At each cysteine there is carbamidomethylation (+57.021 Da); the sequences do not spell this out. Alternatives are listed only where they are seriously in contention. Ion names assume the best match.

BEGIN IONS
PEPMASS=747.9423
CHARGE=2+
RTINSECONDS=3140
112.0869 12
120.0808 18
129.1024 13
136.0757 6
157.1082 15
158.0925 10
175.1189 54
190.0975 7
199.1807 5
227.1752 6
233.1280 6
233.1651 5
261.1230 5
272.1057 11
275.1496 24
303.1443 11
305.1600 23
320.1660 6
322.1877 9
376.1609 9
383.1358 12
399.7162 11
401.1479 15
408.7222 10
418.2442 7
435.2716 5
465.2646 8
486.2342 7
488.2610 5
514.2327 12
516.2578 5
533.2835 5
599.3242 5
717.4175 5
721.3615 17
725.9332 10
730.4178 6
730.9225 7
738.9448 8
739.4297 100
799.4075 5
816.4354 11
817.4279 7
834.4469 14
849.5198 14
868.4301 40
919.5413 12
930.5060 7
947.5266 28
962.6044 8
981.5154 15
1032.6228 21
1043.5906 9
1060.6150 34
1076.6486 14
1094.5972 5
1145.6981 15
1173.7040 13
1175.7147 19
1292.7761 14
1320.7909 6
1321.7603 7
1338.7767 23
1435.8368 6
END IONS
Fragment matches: 175.1189 [y1+], 322.1877 [y2+], 435.2716 [y3+], 849.5198 [y7+], 962.6044 [y8+], 1076.6486 [y9+], 1175.7147 [y10+], 1338.7767 [y11+], 533.2835 [b4+], 834.4469 [b7+], 947.5266 [b8+], 1060.6150 [b9+], 1173.7040 [b10+], 157.1082 [y1-H2O+], 158.0925 [y1-NH3+], 305.1600 [y2-NH3+], 418.2442 [y3-NH3+], 1321.7603 [y11-NH3+], 303.1443 [b2-NH3+], 516.2578 [b4-NH3+], 816.4354 [b7-H2O+], 817.4279 [b7-NH3+], 408.7222 [b7-H2O++], 930.5060 [b8-NH3+], 465.2646 [b8-H2O++], 1043.5906 [b9-NH3+], 919.5413 [a8+], 1032.6228 [a9+], 1145.6981 [a10+], 738.9448 [parent-H2O++], 739.4297 [parent-NH3++], 199.1807 [internal LL-CO], 227.1752 [internal LL], 112.0869 [imm R-NH3], 120.0808 [imm F], 136.0757 [imm Y]
Proposed sequence: RYVNLTSLLIFR
How sure: 0.99
Other possibilities: none
Modifications: none
Elemental formula: C70H115N19O17
Monoisotopic mass: 1493.8718 Da
Error: -1.2 ppm
Explained intensity: 67%
Bond coverage: 10 of 11
Neutral mass: 1493.870 Da
Order taken from the database: T6-S7

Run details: Conditions of this sample: run type: standard. For these spectra the fragmentation method was HCD. These are synthetic peptides, not a digest.